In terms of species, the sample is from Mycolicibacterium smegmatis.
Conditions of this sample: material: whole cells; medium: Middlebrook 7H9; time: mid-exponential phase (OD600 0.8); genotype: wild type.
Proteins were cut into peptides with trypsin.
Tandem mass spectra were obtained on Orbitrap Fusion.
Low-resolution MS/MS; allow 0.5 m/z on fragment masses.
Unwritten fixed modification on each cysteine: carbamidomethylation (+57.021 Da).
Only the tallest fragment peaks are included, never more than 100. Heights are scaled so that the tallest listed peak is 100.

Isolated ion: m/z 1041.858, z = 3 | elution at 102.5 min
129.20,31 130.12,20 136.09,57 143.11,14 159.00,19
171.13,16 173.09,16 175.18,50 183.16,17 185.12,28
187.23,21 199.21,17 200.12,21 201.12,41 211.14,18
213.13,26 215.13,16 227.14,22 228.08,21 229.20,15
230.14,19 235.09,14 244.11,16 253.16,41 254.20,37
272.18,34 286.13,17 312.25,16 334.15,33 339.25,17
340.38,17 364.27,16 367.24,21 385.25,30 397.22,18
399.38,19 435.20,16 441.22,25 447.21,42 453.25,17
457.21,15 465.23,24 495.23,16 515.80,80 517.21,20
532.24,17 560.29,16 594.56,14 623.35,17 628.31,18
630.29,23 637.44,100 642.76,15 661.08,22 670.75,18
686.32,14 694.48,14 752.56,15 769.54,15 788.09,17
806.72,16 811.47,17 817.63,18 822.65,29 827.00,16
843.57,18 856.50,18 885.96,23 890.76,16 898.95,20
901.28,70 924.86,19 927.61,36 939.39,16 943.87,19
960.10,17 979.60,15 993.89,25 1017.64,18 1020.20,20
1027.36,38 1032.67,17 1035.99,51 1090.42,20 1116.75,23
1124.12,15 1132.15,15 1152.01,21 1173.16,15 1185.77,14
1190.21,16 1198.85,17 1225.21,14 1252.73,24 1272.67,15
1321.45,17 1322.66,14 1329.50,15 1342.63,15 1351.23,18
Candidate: STYAPLELFDTDRLLDQDERDIAATVR - very strong
Chemical formula: C135H215N37O48
Calculated mass: 3122.5520 Da
Intensity explained: 25%
Bonds covered: 9 of 26
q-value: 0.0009
Measured neutral mass: 3122.552 Da
Order taken from the database: S1-A4, P5-D10, T11-D12, R13-D16, Q17-D18, E19-R20, A23-V26
Fragment ions: y11++ at 637.44; y9++ at 515.80; y8 or y23+++ at 901.28; immonium Y at 136.09; p-H2O+++ at 1035.99; y1 at 175.18; b3-H2O at 334.15; y17++ at 993.89; y6 at 630.29; y15++ at 885.96; y5 at 517.21; y23++ at 1351.23; b20++ at 1190.21